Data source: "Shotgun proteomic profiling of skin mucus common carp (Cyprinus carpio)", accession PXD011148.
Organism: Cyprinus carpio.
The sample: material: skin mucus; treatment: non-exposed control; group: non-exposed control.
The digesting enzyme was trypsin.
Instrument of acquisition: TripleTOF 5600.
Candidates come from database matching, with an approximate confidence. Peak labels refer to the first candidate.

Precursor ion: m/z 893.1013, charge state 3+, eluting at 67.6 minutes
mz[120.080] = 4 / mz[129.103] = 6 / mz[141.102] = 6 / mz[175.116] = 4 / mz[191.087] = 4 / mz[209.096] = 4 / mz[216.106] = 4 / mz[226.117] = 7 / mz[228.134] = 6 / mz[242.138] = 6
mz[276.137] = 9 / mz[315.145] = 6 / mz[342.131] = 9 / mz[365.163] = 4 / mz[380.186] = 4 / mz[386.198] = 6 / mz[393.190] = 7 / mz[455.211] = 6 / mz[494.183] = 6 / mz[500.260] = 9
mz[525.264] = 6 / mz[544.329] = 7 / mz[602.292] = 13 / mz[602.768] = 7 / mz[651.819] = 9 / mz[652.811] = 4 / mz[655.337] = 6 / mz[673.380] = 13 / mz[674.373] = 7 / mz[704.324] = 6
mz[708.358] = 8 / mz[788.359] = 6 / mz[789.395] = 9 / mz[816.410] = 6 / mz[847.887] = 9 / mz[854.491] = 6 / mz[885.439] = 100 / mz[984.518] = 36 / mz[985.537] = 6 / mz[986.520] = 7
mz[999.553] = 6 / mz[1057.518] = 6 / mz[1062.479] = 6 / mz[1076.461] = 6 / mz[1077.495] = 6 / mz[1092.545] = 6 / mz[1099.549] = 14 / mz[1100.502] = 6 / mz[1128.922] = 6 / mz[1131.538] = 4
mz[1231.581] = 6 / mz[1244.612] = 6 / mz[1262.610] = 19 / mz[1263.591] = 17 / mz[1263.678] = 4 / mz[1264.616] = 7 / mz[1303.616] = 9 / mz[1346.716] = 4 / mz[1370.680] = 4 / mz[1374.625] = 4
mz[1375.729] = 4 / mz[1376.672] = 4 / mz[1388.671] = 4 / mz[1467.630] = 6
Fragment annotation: [(175.116, "y1 +R"), (544.329, "y5"), (673.380, "y6 +E"), (885.439, "y8 +PD"), (984.518, "y9 +V"), (1099.549, "y10 +D"), (1262.610, "y11 +Y"), (1231.581, "b11"), (651.819, "b12^2 +A"), (708.358, "b13^2 +I"), (1244.612, "y11-H2O"), (276.137, "internal GFA"), (342.131, "internal PDE"), (120.080, "imm F")]
What it could be:
* KVGEDM[Oxidation]HTIGFAIYDVPDELAGQR 90%
Mods: oxidation on M6
Calculated monoisotopic mass: 2676.2854 Da
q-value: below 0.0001
Precursor neutral mass: 2676.282 Da